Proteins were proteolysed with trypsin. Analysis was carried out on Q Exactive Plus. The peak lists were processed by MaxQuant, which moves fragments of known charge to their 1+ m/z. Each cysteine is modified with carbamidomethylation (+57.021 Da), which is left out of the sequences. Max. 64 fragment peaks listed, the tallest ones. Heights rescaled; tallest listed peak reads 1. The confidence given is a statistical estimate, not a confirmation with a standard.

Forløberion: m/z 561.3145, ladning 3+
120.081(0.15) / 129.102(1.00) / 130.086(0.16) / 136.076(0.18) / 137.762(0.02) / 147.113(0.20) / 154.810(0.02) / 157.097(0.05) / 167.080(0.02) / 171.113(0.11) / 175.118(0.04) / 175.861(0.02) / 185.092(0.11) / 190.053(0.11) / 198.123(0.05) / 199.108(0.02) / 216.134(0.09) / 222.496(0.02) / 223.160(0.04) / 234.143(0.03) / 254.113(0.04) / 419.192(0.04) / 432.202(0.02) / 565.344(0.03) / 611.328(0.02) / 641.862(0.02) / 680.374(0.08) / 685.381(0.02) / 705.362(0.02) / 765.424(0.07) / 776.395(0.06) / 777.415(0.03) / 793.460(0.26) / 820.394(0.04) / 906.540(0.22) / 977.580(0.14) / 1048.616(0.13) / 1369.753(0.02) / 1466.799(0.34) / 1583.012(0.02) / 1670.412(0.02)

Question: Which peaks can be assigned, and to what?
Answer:
147.113	y1
565.344	y4
680.374	y5
793.460	y6
906.540	y7
977.580	y8
1048.616	y9
641.862	y11++
1369.753	y12
685.381	y12++
1466.799	y13
777.415	y14++
216.134	b2
157.097	b3++
705.362	b7
776.395	b8
129.102	y1-H2O
130.086	y1-NH3
198.123	b2-H2O
199.108	b2-NH3
167.080	internal SP-H2O
185.092	internal SP
419.192	internal PSSF
120.081	immonium F
136.076	immonium Y

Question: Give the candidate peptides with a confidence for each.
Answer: KSPSSFAALIDRYVK (secure, 99%)

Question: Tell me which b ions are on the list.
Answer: b2, b3, b7 and b8.